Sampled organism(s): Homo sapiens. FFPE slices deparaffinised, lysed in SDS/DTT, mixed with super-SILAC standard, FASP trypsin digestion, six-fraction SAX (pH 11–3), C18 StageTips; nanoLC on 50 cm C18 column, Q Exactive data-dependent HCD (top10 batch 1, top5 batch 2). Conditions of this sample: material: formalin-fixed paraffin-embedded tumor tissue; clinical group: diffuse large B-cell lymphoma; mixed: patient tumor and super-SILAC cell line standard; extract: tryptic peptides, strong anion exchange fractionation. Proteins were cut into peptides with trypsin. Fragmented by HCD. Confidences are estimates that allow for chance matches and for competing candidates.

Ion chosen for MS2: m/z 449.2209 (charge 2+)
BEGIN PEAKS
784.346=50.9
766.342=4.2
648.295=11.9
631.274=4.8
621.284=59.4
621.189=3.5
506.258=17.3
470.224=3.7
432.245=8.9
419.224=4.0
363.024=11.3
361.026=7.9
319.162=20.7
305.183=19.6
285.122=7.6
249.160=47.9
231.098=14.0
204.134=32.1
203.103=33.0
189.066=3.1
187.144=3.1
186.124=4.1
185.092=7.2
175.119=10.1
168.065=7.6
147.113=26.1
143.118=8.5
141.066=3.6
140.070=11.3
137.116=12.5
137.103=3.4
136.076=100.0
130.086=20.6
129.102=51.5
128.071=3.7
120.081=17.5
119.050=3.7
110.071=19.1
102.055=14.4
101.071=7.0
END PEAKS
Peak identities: y1 +K at 147.113; y2 +G at 204.134; y3 +T at 305.183; y4 +N at 419.224; y5 +S at 506.258; y6 +D at 621.284; y7 +Y at 784.346; y1-H2O at 129.102; y1-NH3 at 130.086; y2-H2O at 186.124; y7-H2O at 766.342; a2 at 249.160; imm. Y at 136.076
Best candidate: IYDSNTGK (0.99)
Modifications: none; Elemental formula: C38H60N10O15; Calculated mass: 896.4240 Da; Taxon: Homo sapiens; Observed mass: 896.427 Da